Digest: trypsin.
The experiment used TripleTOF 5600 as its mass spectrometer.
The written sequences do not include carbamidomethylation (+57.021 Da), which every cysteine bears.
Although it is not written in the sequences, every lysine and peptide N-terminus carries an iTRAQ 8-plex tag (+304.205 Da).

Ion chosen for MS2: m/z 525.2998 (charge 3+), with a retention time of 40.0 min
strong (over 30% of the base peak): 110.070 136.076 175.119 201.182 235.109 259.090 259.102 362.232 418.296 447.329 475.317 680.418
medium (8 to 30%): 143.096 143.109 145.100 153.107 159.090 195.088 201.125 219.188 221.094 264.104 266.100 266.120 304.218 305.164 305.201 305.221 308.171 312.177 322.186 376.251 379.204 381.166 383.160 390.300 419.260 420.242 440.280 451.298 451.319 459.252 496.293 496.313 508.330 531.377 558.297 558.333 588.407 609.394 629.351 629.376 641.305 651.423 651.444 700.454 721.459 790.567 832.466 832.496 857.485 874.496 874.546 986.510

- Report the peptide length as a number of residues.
  11 amino acid residues.

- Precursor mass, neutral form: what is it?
  A neutral mass of 1572.878 Da follows from (m/z − 1.00728) × 3.

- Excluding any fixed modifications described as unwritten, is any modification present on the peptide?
  No modification to report.

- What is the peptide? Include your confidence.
  GLIEDIAVHFR
Probability correct: 90%

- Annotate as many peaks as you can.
  175.12: y1+, 322.19: y2+, 459.25: y3+, 629.35: y5+, 986.51: y8+, 362.23: b1+, 475.32: b2+, 588.41: b3+, 832.47: b5+, 305.16: y2-NH3+, 447.33: a2+, 308.17: int. AVH, 110.07: Imm-H

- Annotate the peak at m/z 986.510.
  At m/z 986.510 the ion is y8+, which denotes the last 8 residues (EDIAVHFR), charge 1+.